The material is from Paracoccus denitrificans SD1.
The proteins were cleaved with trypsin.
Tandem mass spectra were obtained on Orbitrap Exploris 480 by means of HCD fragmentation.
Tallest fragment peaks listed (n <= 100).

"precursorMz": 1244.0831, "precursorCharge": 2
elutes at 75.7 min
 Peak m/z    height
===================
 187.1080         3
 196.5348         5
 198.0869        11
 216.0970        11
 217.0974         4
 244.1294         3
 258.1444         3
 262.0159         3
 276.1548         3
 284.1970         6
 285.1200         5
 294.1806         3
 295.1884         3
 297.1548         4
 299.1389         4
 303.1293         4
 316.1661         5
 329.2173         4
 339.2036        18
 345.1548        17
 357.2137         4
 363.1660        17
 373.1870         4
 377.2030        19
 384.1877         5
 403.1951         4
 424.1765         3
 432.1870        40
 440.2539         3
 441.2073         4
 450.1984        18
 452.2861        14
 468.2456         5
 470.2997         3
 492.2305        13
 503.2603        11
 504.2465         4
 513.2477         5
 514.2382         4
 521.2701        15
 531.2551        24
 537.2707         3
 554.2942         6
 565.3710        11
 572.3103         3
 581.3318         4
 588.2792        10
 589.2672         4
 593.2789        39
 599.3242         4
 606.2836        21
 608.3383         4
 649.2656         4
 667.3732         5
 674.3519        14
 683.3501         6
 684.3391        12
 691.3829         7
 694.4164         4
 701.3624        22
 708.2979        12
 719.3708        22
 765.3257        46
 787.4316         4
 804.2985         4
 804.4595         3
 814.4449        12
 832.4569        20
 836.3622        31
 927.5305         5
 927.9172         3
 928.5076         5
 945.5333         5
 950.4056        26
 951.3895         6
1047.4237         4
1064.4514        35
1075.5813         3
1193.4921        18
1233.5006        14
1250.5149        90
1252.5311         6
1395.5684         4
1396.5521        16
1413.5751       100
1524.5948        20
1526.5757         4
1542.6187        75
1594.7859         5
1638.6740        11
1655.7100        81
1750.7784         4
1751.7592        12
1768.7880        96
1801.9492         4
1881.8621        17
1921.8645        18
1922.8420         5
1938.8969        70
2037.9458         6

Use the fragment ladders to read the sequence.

Precursor m/z 1244.0831 at 2+ works out to 2486.152 Da neutral mass.

y ladder, starting at 19.018 for water plus a proton, read from the C-terminus:
y2 276.1548: +257.1370 = a gap, perhaps E + K, or R + T
y3 377.2030: +101.0482 = T
y4 492.2305: +115.0275 = D
y5 593.2789: +101.0484 = T
y6 708.2979: +115.0190 = D
y7 765.3257: +57.0278 = G
y8 836.3622: +71.0365 = A
y9 950.4056: +114.0434 = N
y10 1064.4514: +114.0458 = N
y11 1193.4921: +129.0407 = E
y12 1250.5149: +57.0228 = G
y13 1413.5751: +163.0602 = Y
y14 1542.6187: +129.0436 = E
y15 1655.7100: +113.0913 = L/I
y16 1768.7880: +113.0780 = L/I
y17 1881.8621: +113.0741 = L/I
y18 1938.8969: +57.0348 = G
y19 2037.9458: +99.0489 = V
From the final y ion to the whole peptide (MH+): 449.21 = a gap, left open

b-ion ladder, read starting at the N-terminus, from a single proton (1.007):
b ion 363.1660: +362.1587 = a gap, left open
b ion 450.1984: +87.0324 = S
b ion 606.2836: +156.0852 = a gap, perhaps R, or G + V
b ion 719.3708: +113.0872 = L/I
b ion 832.4569: +113.0861 = L/I
b ion 945.5333: +113.0764 = L/I

Combined: <362.1587>SVGLLLEYGENNAGDTDT<257.1370>. These steps give only the mass of each gap. Any L could be I.

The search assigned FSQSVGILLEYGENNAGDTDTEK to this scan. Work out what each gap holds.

362.1587: FSQ, 362.159 by calculation
257.1370: EK, 257.138 by calculation
The whole peptide comes to 2486.145 Da, against 2486.152 measured.

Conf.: 99%
Fragment matches:
| m/z | ion |
|---|---|
| 187.11 | SV internal |
| 198.09 | SQ-H2O internal |
| 216.10 | SQ internal |
| 217.10 | b2-H2O |
| 244.13 | SVG internal |
| 258.14 | y2-H2O |
| 276.15 | y2 |
| 284.20 | GIL internal |
| 285.12 | SQS-H2O internal |
| 303.13 | SQS internal |
| 345.15 | b3-H2O |
| 357.21 | SVGI internal |
| 363.17 | b3 |
| 377.20 | y3 |
| 432.19 | b4-H2O |
| 450.20 | b4 |
| 492.23 | y4 |
| 531.26 | b5-H2O |
| 588.28 | b6-H2O |
| 589.27 | b6-NH3 |
| 593.28 | y5 |
| 606.28 | b6 |
| 701.36 | b7-H2O |
| 708.30 | y6 |
| 719.37 | b7 |
| 765.33 | y7 |
| 804.46 | a8 |
| 814.44 | b8-H2O |
| 832.46 | b8 |
| 836.36 | y8 |
| 927.53 | b9-H2O |
| 928.51 | b9-NH3 |
| 945.53 | b9 |
| 950.41 | y9 |
| 1047.42 | y10-NH3 |
| 1064.45 | y10 |
| 1193.49 | y11 |
| 1250.51 | y12 |
| 1395.57 | y13-H2O |
| 1396.55 | y13-NH3 |
| 1413.58 | y13 |
| 1524.59 | y14-H2O |
| 1542.62 | y14 |
| 1638.67 | y15-NH3 |
| 1655.71 | y15 |
| 1750.78 | y16-H2O |
| 1751.76 | y16-NH3 |
| 1768.79 | y16 |
| 1881.86 | y17 |
| 1921.86 | y18-NH3 |
| 1938.90 | y18 |
| 2037.95 | y19 |